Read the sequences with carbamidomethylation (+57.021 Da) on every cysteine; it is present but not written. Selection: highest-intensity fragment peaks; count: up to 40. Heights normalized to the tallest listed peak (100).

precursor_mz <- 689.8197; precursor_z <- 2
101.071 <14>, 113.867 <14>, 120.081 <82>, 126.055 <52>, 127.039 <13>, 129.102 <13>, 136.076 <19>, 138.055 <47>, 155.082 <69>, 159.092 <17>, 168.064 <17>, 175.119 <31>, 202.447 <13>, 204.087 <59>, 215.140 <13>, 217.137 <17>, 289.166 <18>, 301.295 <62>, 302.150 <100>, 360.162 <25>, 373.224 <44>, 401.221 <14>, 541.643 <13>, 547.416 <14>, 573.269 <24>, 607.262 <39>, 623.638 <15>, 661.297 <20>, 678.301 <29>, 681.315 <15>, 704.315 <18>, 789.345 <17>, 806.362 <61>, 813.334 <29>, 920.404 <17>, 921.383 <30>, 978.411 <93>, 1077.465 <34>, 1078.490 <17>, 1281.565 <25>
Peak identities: 101.07 Imm-Q, 120.08 Imm-F, 155.08 b2, 175.12 y1, 302.15 b3, 373.22 a4, 401.22 b4, 573.27 b6, 607.26 y5, 678.30 y6, 806.36 y7, 921.38 y8, 978.41 y9, 1077.47 y10, 1281.57 y12
Rank 1: PGFVGDQASGCQR
Est. probability: 0.99
Molecular formula: C56H87N19O20S; Precursor error: +11.1 ppm; Explained intensity: 55%; Organism: Homo sapiens; Neutral mass: 1377.625 Da; Cleavage: one end was not made by the enzyme

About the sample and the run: Species sampled: Homo sapiens. Experimental condition: material: articular cartilage; clinical group: normal (Collins grade 0-1); treatment: no treatment; time: 21 days culture; medium: low-glucose phenol red-free DMEM. The peptides come from proteins digested with trypsin. Fragment spectra were generated by HCD and measured on Q Exactive HF-X.